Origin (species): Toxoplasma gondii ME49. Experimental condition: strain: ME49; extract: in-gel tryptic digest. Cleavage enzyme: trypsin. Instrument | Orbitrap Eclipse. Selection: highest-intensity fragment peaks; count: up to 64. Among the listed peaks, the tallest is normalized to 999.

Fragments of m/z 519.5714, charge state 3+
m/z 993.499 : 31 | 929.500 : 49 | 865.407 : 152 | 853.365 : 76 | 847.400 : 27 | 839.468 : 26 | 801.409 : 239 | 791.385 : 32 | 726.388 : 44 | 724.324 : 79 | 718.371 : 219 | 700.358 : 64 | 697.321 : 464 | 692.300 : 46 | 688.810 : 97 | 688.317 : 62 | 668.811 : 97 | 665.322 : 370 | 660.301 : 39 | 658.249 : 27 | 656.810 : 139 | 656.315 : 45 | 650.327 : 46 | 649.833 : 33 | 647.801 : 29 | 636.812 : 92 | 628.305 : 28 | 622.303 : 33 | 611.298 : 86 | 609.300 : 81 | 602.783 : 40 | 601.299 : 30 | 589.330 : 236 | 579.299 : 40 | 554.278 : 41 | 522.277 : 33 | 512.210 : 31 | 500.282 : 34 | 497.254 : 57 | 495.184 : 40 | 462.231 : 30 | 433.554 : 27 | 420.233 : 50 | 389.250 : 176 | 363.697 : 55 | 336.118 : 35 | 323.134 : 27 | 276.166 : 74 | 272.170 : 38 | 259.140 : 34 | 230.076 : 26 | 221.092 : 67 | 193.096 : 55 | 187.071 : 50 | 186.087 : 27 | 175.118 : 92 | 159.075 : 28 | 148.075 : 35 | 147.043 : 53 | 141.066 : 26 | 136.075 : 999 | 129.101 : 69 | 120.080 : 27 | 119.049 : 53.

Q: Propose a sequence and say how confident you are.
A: YGDNNKM[Oxidation]EAELTR (0.99)

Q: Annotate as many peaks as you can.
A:
y1	175.118
y2	276.166
y3	389.250
y5	589.330
y6	718.371
y7	865.407
y8	993.499
y8^2	497.254
y9^2	554.278
y10^2	611.298
y11^2	668.811
y12^2	697.321
b2	221.092
b3	336.118
b6	692.300
y2-17	259.140
y4-18	500.282
y6-18	700.358
y7-64	801.409
y7-18	847.400
y8-64	929.500
y9-64^2	522.277
y10-64^2	579.299
y10-17^2	602.783
y11-64^2	636.812
y11-17^2	660.301
y12-64^2	665.322
y12-18^2	688.317
y12-17^2	688.810
a2	193.096
internal DN	230.076
Imm-Y	136.075

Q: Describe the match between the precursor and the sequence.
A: Since the calculated m/z is 519.5718, the error works out to -0.8 ppm.

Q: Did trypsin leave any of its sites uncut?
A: Missed cleavages: 1; C-terminal to K6.

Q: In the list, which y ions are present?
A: y1, y2, y3, y5, y6, y7, y8, y9, y10, y11 and y12.